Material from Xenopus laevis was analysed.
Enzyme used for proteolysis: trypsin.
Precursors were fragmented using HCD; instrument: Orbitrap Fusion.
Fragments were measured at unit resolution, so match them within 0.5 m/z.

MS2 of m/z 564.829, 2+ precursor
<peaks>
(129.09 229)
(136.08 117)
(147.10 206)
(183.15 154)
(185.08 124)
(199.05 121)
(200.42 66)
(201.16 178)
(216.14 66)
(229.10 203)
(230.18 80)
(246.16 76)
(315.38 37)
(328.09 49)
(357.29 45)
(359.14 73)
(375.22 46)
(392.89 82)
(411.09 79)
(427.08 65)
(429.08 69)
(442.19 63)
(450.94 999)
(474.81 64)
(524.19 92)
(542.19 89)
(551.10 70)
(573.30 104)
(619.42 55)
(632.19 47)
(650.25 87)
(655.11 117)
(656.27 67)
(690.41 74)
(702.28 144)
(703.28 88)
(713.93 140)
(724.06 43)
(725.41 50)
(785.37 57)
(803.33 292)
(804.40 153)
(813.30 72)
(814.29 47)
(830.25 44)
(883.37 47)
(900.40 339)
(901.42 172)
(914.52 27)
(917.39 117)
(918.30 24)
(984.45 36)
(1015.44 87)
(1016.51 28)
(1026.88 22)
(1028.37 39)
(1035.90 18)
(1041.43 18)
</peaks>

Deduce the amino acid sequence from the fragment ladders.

Precursor (2+) at m/z 564.829: neutral mass 1127.643 Da.

y series | from C-terminus | start H2O + H+ (19.018):
y1 147.10: +128.08 = K/Q
y2 246.16: +99.06 = V
y3 359.14: +112.98 = L/I
y5 573.30: +214.16 = possibly D + V, or L/I + T (order not shown)
y6 702.28: +128.98 = E
y7 803.33: +101.05 = T
y8 900.40: +97.07 = P
y9 1015.44: +115.04 = D
MH+ exceeds the last y ion by 113.21, corresponding to L/I

Take a proton (1.007) as the start and read the b series from the N-terminus:
b2 229.10: +228.09 = possibly D + L/I, or E + V, or M + P, or N + N (order not shown)
b4 427.08: +197.98 = possibly P + T, or V + V (order not shown)

Partial sequence: LDPTE[gap 214.16]LV(K/Q). Mass does not tell L from I, so L stands for either.

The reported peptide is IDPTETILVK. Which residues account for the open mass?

TI accounts for the 214.16 gap (calc. 214.132).
Total: 1127.644 Da calculated, 1127.643 Da from the precursor.

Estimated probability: 0.99
What each peak is: 129.09 is y1-H2O; 147.10 is y1; 201.16 is a2; 229.10 is b2; 246.16 is y2; 359.14 is y3; 427.08 is b4; 450.94 is y8^2; 573.30 is y5; 702.28 is y6; 785.37 is y7-H2O; 803.33 is y7; 804.40 is y7 13C; 900.40 is y8; 901.42 is y8 13C; 1015.44 is y9; 1016.51 is y9 13C